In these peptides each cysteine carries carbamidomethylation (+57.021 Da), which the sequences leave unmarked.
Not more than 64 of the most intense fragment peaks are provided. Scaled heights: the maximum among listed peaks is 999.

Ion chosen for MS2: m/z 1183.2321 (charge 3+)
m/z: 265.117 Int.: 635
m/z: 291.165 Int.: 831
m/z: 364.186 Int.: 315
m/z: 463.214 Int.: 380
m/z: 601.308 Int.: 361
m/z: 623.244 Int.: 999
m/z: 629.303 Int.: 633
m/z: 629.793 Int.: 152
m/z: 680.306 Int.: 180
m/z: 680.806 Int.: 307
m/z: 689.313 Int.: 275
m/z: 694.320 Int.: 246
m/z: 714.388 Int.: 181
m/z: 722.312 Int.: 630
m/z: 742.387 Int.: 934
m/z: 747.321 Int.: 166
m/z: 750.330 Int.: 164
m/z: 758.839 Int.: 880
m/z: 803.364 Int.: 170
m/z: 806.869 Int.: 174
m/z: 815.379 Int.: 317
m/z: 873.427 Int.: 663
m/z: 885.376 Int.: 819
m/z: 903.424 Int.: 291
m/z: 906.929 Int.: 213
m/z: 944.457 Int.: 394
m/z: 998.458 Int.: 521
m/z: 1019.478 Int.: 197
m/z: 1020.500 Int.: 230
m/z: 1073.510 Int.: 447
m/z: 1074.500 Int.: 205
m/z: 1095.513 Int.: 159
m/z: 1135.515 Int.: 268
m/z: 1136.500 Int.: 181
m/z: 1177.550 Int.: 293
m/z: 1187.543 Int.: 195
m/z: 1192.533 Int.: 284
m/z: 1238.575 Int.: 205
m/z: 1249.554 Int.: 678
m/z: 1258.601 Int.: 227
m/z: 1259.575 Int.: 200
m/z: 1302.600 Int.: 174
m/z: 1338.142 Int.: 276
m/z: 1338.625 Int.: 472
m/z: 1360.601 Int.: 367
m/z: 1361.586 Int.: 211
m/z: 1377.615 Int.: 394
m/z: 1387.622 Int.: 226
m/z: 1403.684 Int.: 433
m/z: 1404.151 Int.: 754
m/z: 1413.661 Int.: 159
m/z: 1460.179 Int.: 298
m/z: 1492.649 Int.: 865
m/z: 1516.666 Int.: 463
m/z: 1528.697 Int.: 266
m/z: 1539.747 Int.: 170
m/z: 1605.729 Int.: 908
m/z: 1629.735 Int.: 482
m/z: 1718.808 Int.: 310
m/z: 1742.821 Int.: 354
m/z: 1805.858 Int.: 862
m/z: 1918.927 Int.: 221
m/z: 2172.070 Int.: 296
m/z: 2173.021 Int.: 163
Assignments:
- 265.117: b2
- 291.165: y3
- 364.186: b3
- 463.214: y5
- 601.308: a5
- 623.244: y6
- 629.303: b5
- 629.793: b11++
- 680.306: y13-H2O++
- 680.806: y13-NH3++
- 689.313: y13++
- 694.320: b12++
- 714.388: a6
- 722.312: y7
- 742.387: b6
- 750.330: b13-NH3++
- 758.839: b13++
- 803.364: y15++
- 806.869: b14-NH3++
- 815.379: b14++
- 873.427: b7
- 885.376: y8
- 903.424: y17++
- 906.929: b16-NH3++
- 944.457: b8
- 998.458: y9
- 1073.510: b9
- 1135.515: y10
- 1177.550: parent-NH3+++
- 1187.543: b10
- 1192.533: y11
- 1249.554: y12
- 1302.600: y24++
- 1338.142: y25++
- 1360.601: y13-NH3
- 1377.615: y13
- 1387.622: b12
- 1460.179: y27++
- 1492.649: y14
- 1516.666: b13
- 1605.729: y15
- 1629.735: b14
- 1718.808: y16
- 1742.821: b15
- 1805.858: y17
- 1918.927: y18
Interpretation: TYVQHLMAENAEELISILDQGGHLYVCGDGSK
Estimated probability: 0.99
Close rivals: none close
Modified residues: only the fixed ones
Theoretical neutral mass: 3546.6759 Da
Mass error: -0.4 ppm
Intensity explained: 81%
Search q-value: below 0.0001
Neutral mass: 3546.674 Da
Order not shown by the fragments: T1-Y2, Q4-H5, G28-D29, G30-K32

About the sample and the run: The sample material stems from Bacillus atrophaeus ATCC 9372. Experimental condition: strain: ATCC 9372; material: spores; extract: SDS-PAGE single band, trypsin digest. Protease: trypsin. The instrument was Q Exactive HF.